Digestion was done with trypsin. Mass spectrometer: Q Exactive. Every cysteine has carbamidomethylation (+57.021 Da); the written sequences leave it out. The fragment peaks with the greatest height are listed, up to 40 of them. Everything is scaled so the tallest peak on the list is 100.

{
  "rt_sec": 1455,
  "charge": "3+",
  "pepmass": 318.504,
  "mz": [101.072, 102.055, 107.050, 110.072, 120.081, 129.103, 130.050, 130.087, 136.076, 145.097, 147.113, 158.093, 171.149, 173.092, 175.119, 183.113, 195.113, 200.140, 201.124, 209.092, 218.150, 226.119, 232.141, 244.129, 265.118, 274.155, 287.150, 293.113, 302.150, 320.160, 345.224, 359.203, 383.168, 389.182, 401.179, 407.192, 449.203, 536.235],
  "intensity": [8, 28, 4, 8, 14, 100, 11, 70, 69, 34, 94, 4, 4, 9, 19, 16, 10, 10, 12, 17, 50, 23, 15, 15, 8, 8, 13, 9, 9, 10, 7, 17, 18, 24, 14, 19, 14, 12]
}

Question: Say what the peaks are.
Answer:
ion	m/z
immonium E	102.055
y1-H2O	129.103
y1-NH3	130.087
immonium Y	136.076
internal TA-CO	145.097
y1	147.113
internal TA	173.092
y2-H2O	200.140
y2-NH3	201.124
y2	218.150
b2-H2O	226.119
b2	244.129
internal YE-CO	265.118
y5 2+	274.155
internal YE	293.113
b3-H2O	389.182
b3	407.192
b4	536.235

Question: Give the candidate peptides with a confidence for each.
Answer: DKYEVTAK - 99%

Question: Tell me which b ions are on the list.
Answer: b2, b3 and b4.

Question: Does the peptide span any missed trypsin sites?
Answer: 1 altogether: after K2.